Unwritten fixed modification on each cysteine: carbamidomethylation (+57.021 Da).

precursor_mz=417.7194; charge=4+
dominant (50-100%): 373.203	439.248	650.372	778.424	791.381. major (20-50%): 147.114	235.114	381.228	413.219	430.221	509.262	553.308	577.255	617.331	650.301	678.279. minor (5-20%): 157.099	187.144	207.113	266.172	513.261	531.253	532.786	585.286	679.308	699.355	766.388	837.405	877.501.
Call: RDGTM(+15.99)TLVGAPATPHK
Estimated probability: 90%
Close rivals: -
Modifications: oxidation on M5 | Precursor error: +1.4 ppm | From protein: Aldehyde reductase YahK (yahK, P75691) | Organism: Escherichia coli | Order taken from the database: R1-T6, G9-A10, A12-T13, P14-H15
Peak annotations:
650.372: y6
778.424: y8
439.248: y9^2
791.381: b7
650.301: a6
678.279: b6
553.308: y5
381.228: y3
147.114: y1
413.219: p-18^4
157.099: internal VG
585.286: b12-17^2
877.501: y9

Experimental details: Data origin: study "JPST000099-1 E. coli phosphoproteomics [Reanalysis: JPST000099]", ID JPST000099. Sample: Escherichia coli. The digesting enzyme was trypsin. Data were collected on TripleTOF 5600.